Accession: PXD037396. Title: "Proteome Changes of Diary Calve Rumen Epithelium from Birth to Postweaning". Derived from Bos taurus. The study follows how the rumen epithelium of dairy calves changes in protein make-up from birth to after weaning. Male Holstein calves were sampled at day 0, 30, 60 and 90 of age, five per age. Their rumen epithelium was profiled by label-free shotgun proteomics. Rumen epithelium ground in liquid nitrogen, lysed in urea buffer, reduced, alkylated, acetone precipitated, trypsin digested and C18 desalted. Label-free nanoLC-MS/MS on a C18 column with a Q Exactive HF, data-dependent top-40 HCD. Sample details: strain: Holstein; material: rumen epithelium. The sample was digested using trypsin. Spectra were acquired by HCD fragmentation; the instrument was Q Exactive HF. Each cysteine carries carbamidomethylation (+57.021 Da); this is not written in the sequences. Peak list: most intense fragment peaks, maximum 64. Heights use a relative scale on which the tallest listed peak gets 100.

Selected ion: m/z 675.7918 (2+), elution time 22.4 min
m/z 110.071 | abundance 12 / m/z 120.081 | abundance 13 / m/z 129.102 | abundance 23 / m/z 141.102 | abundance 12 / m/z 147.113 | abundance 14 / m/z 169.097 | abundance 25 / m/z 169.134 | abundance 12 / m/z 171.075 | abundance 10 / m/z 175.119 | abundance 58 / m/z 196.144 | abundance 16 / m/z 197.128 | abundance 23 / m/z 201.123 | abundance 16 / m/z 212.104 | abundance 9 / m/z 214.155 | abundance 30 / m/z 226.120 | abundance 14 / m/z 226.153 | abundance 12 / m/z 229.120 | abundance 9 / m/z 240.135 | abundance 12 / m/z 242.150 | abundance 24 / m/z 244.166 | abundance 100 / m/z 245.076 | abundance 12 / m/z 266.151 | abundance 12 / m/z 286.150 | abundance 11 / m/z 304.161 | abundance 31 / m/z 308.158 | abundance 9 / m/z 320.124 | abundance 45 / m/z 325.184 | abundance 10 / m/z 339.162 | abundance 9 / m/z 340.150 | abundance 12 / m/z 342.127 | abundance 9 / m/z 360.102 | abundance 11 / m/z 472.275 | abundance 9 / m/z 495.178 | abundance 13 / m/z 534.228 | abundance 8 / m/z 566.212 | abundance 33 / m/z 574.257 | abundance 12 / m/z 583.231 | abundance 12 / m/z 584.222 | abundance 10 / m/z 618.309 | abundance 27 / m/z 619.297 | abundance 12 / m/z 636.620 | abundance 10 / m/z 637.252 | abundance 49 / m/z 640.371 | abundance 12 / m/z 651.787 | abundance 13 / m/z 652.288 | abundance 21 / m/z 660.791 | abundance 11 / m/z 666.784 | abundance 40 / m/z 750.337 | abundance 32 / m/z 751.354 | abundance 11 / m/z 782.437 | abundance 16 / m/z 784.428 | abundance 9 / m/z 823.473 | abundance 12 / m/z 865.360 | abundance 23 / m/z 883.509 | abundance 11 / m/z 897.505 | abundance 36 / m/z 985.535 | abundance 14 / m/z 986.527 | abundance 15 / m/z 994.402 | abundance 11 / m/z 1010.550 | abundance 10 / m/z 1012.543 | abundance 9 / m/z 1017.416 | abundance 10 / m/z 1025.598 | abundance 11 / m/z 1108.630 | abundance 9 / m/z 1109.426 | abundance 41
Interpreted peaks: y1 at 175.12, y3 at 495.18, y4 at 566.21, y5 at 637.25, y6 at 750.34, y7 at 865.36, y8 at 994.40, y9 at 1109.43, b2 at 242.15, b3-H2O at 339.16, b3-NH3 at 340.15, b5-H2O at 583.23, b5-NH3 at 584.22, a2 at 214.16, prec-H2O²⁺ at 666.78, int(DED) at 360.10
Potential peptides:
#1 QLDEDLAACCR	firm
PTMs: only the fixed ones; Formula: C52H87N17O21S2; Theoretical neutral mass: 1349.5704 Da; Error: -1.0 ppm; Intensity explained: 34%; Backbone bonds with an ion: 8 of 10; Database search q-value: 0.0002; Protein: 2',3'-cyclic-nucleotide 3'-phosphodiesterase (CNP, P06623); Protein positions: 82-92; Taxon: Bos taurus; Measured neutral mass: 1349.569 Da; Order not shown by the fragments: Q1-L2